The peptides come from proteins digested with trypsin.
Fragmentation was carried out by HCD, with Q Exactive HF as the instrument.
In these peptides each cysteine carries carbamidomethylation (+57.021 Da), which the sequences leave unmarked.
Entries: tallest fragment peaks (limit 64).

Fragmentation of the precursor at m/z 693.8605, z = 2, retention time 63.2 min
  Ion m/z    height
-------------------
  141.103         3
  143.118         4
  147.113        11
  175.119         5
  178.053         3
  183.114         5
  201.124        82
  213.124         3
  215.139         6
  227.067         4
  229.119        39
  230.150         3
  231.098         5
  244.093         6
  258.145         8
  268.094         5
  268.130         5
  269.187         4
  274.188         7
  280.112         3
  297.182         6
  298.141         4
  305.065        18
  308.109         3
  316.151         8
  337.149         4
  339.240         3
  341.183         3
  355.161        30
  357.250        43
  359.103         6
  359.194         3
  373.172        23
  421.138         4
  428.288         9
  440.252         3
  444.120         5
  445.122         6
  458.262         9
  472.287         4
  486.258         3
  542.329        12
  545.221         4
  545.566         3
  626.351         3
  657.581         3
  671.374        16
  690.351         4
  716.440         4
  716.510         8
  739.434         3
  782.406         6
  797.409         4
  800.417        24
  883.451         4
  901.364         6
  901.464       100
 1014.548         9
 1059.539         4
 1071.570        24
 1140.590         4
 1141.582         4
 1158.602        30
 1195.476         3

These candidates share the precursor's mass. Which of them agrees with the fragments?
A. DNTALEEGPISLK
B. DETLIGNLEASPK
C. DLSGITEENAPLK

Option C.

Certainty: 0.99
Labelled peaks: 147.11 = y1 | 201.12 = a2 | 215.14 = internal-IT | 229.12 = b2 | 231.10 = internal-TE | 244.09 = internal-EN | 258.15 = internal-LSG | 298.14 = b3-H2O | 316.15 = b3 | 339.24 = y3-H2O | 355.16 = b4-H2O | 357.25 = y3 | 359.19 = internal-SGIT | 373.17 = b4 | 428.29 = y4 | 458.26 = a5 | 486.26 = b5 | 542.33 = y5 | 671.37 = y6 | 782.41 = y7-H2O | 800.42 = y7 | 883.45 = y8-H2O | 901.46 = y8 | 1014.55 = y9 | 1071.57 = y10 | 1140.59 = y11-H2O | 1141.58 = y11-NH3 | 1158.60 = y11